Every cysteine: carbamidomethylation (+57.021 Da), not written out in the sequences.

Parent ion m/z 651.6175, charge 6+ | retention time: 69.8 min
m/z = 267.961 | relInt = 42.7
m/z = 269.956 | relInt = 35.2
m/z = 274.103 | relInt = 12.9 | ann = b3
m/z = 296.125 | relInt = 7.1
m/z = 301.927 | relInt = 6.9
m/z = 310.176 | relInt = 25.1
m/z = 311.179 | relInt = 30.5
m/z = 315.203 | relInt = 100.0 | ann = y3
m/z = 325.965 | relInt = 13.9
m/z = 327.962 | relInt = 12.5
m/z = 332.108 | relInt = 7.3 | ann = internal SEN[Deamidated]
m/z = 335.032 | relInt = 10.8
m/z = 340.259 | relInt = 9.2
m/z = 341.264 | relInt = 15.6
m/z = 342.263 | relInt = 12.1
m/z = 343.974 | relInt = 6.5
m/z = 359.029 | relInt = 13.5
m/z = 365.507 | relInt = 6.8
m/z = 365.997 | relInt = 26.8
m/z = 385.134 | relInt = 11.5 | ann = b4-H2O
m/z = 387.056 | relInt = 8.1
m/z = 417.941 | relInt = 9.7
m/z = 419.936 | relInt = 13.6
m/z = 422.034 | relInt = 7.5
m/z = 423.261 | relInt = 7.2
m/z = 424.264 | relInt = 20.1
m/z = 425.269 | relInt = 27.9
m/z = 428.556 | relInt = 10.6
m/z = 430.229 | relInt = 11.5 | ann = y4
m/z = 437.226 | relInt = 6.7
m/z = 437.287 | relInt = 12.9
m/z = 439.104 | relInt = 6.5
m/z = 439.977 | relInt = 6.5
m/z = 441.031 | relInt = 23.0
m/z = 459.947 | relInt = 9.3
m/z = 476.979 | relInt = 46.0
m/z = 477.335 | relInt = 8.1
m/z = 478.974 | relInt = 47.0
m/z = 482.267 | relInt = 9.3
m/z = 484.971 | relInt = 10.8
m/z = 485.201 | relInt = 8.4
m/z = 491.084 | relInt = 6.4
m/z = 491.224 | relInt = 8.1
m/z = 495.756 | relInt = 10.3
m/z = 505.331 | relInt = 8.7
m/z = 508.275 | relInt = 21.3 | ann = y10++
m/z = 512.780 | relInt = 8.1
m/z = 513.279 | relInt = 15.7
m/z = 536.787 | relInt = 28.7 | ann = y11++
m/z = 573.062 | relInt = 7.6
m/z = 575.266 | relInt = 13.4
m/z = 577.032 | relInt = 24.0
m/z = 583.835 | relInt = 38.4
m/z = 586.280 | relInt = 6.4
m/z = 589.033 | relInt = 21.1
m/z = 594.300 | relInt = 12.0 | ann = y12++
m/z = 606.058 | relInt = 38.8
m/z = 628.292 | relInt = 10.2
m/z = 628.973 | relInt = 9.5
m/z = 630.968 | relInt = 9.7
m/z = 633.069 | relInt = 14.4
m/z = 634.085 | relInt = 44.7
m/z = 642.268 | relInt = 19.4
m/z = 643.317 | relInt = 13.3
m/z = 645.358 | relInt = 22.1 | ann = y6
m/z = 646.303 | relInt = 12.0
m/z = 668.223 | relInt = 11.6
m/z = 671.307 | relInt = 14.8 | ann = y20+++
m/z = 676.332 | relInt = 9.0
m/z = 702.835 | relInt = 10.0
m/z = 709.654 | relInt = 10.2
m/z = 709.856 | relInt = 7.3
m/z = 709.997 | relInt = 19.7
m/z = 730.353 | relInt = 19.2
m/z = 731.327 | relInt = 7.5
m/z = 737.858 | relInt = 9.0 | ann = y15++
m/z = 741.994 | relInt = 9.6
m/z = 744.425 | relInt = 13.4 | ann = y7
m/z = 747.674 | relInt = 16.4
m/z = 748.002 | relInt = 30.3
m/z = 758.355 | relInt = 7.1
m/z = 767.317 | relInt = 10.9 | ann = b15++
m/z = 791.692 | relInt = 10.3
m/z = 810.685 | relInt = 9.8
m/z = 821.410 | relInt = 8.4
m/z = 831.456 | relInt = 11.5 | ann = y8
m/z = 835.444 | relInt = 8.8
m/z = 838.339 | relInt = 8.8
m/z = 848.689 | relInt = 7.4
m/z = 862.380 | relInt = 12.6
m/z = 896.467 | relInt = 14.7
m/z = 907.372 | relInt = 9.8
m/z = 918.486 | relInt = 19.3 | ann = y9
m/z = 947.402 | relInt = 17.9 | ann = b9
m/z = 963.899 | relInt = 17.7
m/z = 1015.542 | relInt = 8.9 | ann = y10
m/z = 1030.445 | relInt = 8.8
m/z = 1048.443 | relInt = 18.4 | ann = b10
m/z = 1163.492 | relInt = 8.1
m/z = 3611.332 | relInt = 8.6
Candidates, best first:
1. DASEASKEETPSEN[Deamidated]GMNNGDHEVASEDGPSSVSKDPAK at M+1 - 80%
2. DASEASKEETPSENGMNN[Deamidated]GDHEVASEDGPSSVSKDPAK at M+1 - 5%
3. something else - 15%
Measured neutral mass: 3903.661 Da (M+1 peak)

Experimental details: The digestion used trypsin. Mass spectrometer: Q Exactive.